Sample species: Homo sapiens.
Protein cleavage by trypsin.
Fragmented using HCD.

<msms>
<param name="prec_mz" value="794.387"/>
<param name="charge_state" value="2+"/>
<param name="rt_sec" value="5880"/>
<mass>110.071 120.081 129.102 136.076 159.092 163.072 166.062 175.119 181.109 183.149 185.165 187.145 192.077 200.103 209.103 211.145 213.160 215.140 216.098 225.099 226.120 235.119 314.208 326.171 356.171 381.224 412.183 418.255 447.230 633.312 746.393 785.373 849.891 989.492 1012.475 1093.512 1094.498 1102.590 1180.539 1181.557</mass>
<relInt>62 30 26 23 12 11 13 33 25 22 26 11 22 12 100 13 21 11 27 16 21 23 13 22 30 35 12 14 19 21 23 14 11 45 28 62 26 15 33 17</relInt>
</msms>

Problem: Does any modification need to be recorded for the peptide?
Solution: Modifications to report: none.

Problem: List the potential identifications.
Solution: QNDQLGWLWGQSR (confidence 0.99)

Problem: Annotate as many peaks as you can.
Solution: 159.092: imm W, 175.119: y1, 225.099: b2-H2O, 447.230: y4, 633.312: y5, 746.393: y6, 785.373: precursor-H2O(2+), 989.492: y8, 1102.590: y9, 1180.539: b10-H2O

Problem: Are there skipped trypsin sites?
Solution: None present.

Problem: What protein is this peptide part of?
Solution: Hyaluronidase-1 (HYAL1, Q12794), residues 228 to 240.

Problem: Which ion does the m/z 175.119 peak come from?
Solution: The peak at m/z 175.119 is assigned to y1, which represents the last residue (R), charge 1+.